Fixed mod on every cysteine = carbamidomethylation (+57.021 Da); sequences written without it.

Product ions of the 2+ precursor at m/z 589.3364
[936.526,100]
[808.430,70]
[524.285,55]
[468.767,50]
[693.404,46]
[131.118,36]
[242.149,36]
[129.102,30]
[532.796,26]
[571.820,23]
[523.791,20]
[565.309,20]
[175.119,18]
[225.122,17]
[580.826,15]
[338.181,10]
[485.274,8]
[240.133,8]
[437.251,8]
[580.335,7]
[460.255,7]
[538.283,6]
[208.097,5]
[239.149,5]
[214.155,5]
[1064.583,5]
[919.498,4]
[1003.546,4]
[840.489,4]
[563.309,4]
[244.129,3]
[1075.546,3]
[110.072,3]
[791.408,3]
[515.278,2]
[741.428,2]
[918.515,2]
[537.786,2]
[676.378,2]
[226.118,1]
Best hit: LQKDKQVYR, 99%
Modifications: none
Calculated monoisotopic mass: 1176.6615 Da
Bonds covered: 8 of 8
Source protein: Guanine nucleotide-binding protein G(s) subunit alpha isoforms short (GNAS, P63092)
Residues: 30-38
Organism: Homo sapiens
Peak assignments:
175.119 y1
214.155 a2
225.122 b2-NH3
242.149 b2
244.129 KD internal
338.181 y2
437.251 y3
460.255 y7-NH3^2+
468.767 y7^2+
485.274 b4
523.791 y8-H2O^2+
524.285 y8-NH3^2+
532.796 y8^2+
565.309 y4
580.335 prec-H2O^2+
580.826 prec-NH3^2+
676.378 y5-NH3
693.404 y5
741.428 b6
791.408 y6-NH3
808.430 y6
840.489 b7
918.515 y7-H2O
919.498 y7-NH3
936.526 y7
1064.583 y8

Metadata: Organism of origin: Homo sapiens. Experimental condition: strain: HCC1143; material: cells; extract: HLA class I bound peptides (immunoprecipitation); method: Q Exactive. The data were collected using HCD fragmentation.